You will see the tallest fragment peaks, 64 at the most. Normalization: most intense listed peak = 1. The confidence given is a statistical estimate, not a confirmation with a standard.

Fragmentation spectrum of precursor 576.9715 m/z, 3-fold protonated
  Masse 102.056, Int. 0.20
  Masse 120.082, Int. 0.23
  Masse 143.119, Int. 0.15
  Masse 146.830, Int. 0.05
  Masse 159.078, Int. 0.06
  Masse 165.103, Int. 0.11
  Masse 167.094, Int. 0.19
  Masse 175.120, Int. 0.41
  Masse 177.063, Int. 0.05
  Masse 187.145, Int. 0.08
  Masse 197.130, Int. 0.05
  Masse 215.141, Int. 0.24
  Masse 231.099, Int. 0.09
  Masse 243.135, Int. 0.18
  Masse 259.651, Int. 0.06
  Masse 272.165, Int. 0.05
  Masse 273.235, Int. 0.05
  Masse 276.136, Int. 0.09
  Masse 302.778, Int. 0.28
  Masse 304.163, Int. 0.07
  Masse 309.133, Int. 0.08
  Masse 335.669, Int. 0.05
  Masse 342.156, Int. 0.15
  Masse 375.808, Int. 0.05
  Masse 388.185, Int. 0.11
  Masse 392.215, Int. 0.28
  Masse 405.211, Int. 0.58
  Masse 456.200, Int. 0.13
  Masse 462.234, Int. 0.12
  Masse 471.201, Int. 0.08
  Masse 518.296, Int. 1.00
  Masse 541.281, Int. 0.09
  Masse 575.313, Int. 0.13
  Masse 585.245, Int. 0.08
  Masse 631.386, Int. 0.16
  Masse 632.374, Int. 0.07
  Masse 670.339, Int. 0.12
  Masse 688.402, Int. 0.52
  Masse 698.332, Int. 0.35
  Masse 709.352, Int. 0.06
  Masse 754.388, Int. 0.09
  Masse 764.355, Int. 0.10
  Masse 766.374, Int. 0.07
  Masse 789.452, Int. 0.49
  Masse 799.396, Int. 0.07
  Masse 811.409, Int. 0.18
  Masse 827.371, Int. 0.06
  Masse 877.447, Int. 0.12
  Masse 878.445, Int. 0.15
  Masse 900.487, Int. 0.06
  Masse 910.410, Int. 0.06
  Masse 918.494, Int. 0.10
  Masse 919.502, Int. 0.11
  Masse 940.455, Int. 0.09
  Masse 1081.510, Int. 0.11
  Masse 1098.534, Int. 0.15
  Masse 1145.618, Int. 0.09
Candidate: LEFH[+57.0215]NIETGIITER, probability 0.70
Peak labels: imm E = 102.056; imm F = 120.082; internal-TG = 159.078; y1 = 175.120; a2 = 215.141; internal-ET = 231.099; b2 = 243.135; y4++ = 259.651; y2 = 304.163; internal-H[+57.0215]N = 309.133; internal-FH[+57.0215] = 342.156; y3-NH3 = 388.185; y3 = 405.211; internal-FH[+57.0215]N = 456.200; internal-EFH[+57.0215] = 471.201; y4 = 518.296; internal-EFH[+57.0215]N = 585.245; y5 = 631.386; y6 = 688.402; b5 = 698.332; y7 = 789.452; b6 = 811.409; y8-H2O = 900.487; y8 = 918.494; y8 iso1 = 919.502; b7 = 940.455; b9-NH3 = 1081.510; b9 = 1098.534; y10 = 1145.618

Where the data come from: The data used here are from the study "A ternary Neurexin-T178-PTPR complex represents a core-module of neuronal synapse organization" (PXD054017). The study covers Mus musculus and Rattus norvegicus. The proteins underwent trypsin digestion. MS2 fragmentation method: HCD.